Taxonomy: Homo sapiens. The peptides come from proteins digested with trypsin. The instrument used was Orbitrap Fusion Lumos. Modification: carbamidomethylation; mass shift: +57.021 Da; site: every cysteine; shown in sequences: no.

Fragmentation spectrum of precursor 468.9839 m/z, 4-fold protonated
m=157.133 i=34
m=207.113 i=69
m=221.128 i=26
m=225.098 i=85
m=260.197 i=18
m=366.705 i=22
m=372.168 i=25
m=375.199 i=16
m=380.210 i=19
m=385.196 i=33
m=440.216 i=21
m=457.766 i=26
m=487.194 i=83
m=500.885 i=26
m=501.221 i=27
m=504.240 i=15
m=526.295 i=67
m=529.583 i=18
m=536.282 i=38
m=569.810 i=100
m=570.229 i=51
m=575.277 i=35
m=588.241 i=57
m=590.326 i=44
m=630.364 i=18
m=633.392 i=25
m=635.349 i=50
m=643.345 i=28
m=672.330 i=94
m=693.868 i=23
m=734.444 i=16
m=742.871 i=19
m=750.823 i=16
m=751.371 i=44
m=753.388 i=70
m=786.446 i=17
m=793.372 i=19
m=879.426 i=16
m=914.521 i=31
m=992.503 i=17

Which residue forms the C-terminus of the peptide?
Residue: lysine (K).

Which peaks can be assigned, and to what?
569.81 y9++; 225.10 b2; 487.19 b4; 526.30 y8++; 588.24 b5; 570.23 b5-H2O; 914.52 y7; 643.35 y10++; 501.22 b12+++ isotope; 500.89 b12+++; 457.77 y7++; 372.17 b3; 693.87 y11++; 742.87 y12-NH3++; 380.21 y9+++; 630.36 y5; 260.20 y2; 750.82 b12++

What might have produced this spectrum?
{"HSFDTFSHQRPCLLK": "confident, 99%"}
Likely interfering peptide: GIHVEVPPAEAER [z=3] - 375.20 y3; 504.24 y4; 536.28 b5; 575.28 y5; 635.35 b6; 672.33 y6